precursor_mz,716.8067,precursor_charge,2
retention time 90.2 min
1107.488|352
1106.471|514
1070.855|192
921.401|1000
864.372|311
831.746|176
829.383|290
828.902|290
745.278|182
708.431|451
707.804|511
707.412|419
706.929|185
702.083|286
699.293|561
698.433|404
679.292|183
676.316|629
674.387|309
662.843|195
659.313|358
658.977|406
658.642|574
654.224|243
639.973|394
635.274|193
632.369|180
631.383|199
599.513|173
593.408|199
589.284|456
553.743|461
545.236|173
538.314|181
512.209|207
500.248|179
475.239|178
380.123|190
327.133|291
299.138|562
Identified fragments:
* 475.239 = y4
* 589.284 = y6 +GG
* 676.316 = y7 +S
* 864.372 = y9 +GM
* 921.401 = y10 +G
* 1106.471 = y12 +GQ
* 553.743 = y12++
* 635.274 = y13++ +Y
* 327.133 = b2 +YY
* 512.209 = b4 +GQ
* 679.292 = b13++
* 545.236 = y12-NH3++
* 299.138 = a2
* 707.804 = precursor-H2O++
Candidates: {"YYGQGGMSGGGWRG": "99%"}
Theoretical neutral mass: 1431.5990 Da; Precursor mass error: -0.1 ppm; Explained intensity: 43%; From protein: Heterogeneous nuclear ribonucleoprotein H3 (HNRNPH3, P31942); Position in protein: 331-344; Order taken from the database: G3-Q4, G6-M7, G11-R13

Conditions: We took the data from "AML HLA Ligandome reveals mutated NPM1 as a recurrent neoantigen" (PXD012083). Source species: Homo sapiens. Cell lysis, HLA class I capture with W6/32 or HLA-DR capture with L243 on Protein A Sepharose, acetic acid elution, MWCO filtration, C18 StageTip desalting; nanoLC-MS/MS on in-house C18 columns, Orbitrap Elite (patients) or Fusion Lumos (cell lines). Recorded for this sample: material: peripheral blood mononuclear cells; clinical group: acute myeloid leukemia; extract: HLA-bound peptides (immunoprecipitation). The peptides under study were measured in the absence of a protease digestion step. Fragmentation type: CID.